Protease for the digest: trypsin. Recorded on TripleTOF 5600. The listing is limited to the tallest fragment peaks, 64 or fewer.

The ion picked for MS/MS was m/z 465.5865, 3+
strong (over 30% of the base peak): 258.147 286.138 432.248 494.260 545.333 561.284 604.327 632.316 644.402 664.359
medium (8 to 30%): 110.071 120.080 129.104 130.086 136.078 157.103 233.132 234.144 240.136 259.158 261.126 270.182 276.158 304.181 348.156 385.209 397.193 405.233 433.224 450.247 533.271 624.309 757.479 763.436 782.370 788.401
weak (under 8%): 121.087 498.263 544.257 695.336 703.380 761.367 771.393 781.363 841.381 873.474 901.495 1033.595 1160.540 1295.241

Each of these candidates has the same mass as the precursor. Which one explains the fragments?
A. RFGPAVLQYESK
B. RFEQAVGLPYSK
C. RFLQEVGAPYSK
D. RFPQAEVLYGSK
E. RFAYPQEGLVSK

The answer is B. The b and y ions that match come to 2 for A, 10 for B, 4 for C, 2 for D and 2 for E.

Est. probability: 0.99
Annotation: {"F immonium": 120.080, "y1-H2O": 129.104, "y1-NH3": 130.086, "Y immonium": 136.078, "y2": 234.144, "internal-VGL": 270.182, "b2": 304.181, "internal-PYS": 348.156, "a3": 405.233, "b3": 433.224, "y4": 494.260, "b4-NH3": 544.257, "b4": 561.284, "b5": 632.316, "y6": 664.359, "y7": 763.436, "b7-NH3": 771.393, "b7": 788.401, "b8": 901.495}